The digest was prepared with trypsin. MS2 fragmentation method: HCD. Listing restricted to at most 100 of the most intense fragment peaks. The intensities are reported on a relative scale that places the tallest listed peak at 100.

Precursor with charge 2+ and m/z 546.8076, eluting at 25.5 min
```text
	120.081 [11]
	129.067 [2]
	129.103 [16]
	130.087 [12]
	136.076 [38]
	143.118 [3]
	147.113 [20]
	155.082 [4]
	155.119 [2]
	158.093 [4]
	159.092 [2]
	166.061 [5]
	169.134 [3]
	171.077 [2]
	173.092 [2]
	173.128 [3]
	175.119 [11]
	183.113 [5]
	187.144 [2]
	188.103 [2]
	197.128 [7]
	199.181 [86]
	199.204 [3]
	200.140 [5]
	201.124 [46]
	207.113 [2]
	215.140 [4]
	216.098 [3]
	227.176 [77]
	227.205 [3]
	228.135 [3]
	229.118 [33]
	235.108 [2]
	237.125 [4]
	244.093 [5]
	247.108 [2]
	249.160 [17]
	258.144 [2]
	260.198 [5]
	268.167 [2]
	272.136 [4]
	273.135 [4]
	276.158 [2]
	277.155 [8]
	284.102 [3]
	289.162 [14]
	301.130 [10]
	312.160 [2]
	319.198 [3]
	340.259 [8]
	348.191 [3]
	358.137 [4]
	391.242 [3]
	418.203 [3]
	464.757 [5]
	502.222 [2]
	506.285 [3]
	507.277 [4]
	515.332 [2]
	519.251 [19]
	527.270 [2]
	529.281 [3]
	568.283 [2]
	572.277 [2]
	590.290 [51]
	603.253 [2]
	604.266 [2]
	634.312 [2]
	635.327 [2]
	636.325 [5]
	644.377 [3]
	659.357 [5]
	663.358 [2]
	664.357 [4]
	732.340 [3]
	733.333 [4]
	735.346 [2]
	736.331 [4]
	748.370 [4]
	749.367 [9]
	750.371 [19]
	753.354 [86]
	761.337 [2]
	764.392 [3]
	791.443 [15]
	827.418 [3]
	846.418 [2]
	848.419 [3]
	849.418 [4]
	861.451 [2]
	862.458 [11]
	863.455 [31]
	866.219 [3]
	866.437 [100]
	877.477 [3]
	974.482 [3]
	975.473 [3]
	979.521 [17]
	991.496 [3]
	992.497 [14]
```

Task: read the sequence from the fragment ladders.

Since the precursor at m/z 546.8076 has charge 2+, its neutral mass is 1091.601 Da.

With water plus a proton (19.018) as the starting point, the y ladder from the C-terminus reads:
y1 175.119: +156.101 = R
y2 289.162: +114.043 = N
y3 418.203: +129.041 = E
y4 519.251: +101.048 = T
y5 590.290: +71.039 = A
y6 753.354: +163.064 = Y
y7 866.437: +113.083 = L/I
y8 979.521: +113.084 = L/I
Spacing between the final y ion and MH+: 113.09 = L/I

The b series goes from the N-terminus, and its starting value is a proton (1.007):
b2 227.176: +226.169 = maybe L/I + L/I
b3 340.259: +113.083 = L/I

The matching sequence is ILLYATENR, which has a calculated mass of 1091.598 Da. The mass differences alone cannot distinguish L from I.

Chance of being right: 0.99
Interpreted peaks:
- imm. Y, 136.076
- int AT-H2O, 155.082
- y1-NH3, 158.093
- int AT, 173.092
- y1, 175.119
- a2, 199.181
- int YA-CO, 207.113
- int EN-CO, 216.098
- b2, 227.176
- int YA, 235.108
- int EN, 244.093
- int LY-CO, 249.160
- y2-NH3, 272.136
- int LY, 277.155
- y2, 289.162
- b3, 340.259
- int LYA, 348.191
- y3, 418.203
- y4-NH3, 502.222
- y4, 519.251
- y5-H2O, 572.277
- y5, 590.290
- y6-H2O, 735.346
- y6-NH3, 736.331
- y6, 753.354
- y7-H2O, 848.419
- y7-NH3, 849.418
- y7, 866.437
- y8, 979.521